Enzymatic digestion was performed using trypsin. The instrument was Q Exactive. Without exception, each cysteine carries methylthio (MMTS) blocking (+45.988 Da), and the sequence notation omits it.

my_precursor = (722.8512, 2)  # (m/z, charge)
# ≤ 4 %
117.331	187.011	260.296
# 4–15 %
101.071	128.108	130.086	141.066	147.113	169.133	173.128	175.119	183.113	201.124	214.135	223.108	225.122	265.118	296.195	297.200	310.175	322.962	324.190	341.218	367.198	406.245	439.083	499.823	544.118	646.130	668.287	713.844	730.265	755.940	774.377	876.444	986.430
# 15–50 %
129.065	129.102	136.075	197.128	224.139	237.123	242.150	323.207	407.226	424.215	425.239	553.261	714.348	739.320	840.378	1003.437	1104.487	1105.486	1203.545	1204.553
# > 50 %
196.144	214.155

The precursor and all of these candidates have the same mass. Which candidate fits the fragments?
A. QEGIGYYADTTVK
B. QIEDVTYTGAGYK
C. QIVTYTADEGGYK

C. A count of matched b and y ions gives 1 for A, 5 for B and 13 for C.

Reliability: 99%
Marked peaks:
a1 101.071
y1-H2O 129.102
y1-NH3 130.086
imm. Y 136.075
y1 147.113
internal VT-CO 173.128
internal VT-H2O 183.113
internal VT 201.124
a2 214.155
b2-H2O 224.139
b2-NH3 225.122
internal TY-CO 237.123
b2 242.150
internal TY 265.118
y2 310.175
b3-H2O 323.207
b3-NH3 324.190
b3 341.218
y3 367.198
y4 424.215
b4-NH3 425.239
y5 553.261
y6 668.287
parent-H2O++ 713.844
y7 739.320
y8 840.378
y9 1003.437
y10 1104.487
y11 1203.545
y11 iso1 1204.553